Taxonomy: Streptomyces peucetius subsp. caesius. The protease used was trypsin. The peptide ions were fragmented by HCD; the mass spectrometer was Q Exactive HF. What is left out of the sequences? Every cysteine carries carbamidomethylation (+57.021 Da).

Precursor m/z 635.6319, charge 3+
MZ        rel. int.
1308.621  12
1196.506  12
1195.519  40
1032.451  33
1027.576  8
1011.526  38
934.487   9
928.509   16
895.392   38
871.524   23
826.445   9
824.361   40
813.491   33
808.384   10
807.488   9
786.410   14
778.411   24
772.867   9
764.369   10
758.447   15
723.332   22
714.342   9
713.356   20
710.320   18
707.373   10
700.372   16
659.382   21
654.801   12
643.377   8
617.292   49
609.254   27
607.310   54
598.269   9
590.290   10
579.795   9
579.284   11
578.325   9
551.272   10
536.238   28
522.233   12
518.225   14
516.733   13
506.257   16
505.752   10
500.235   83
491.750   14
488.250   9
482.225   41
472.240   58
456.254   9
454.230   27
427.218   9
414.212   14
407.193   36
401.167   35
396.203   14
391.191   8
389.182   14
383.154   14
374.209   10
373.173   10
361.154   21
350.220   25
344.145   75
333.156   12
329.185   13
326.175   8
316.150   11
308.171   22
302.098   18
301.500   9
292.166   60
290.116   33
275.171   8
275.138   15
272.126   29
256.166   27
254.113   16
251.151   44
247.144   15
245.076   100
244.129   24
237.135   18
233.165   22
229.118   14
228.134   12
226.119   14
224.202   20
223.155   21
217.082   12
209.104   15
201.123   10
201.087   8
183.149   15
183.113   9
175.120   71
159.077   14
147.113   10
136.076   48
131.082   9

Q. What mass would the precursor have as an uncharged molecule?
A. 1903.874 Da, from (m/z − 1.00728) × 3.

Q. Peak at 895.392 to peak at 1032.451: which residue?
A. Subtraction gives 137.059, which matches the residue mass of histidine (H) (137.059).

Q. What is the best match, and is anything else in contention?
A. TGMAVHLYHANTSMTDR
Confidence: near certain, 99%
Alternative assignments: none

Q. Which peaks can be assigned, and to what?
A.
y(1) +R 175.120
y(3) +TD 391.191
y(4) +M 522.233
y(6) +TS 710.320
y(7) +N 824.361
y(8) +A 895.392
y(9) +H 1032.451
y(9)++ 516.733
y(10) +Y 1195.519
y(10)++ 598.269
y(11) +L 1308.621
y(11)++ 654.801
y(12)++ +H 723.332
y(13)++ +V 772.867
b(2) +TG 159.077
b(3) +M 290.116
b(4) +A 361.154
b(9)++ 505.752
b(15)++ 808.384
y(13)-NH3++ 764.369
a(2) 131.082
internal AVH 308.171
internal VHL 350.220
internal HLY 414.212
internal HLYH 551.272
Imm-Y 136.076
Probably co-isolated: IFGGALGEAHATK (2+, m/z 636.34): y(1) 147.113, y(4) 456.254, y(7) 713.356, y(8) 826.445, y(11) 1011.526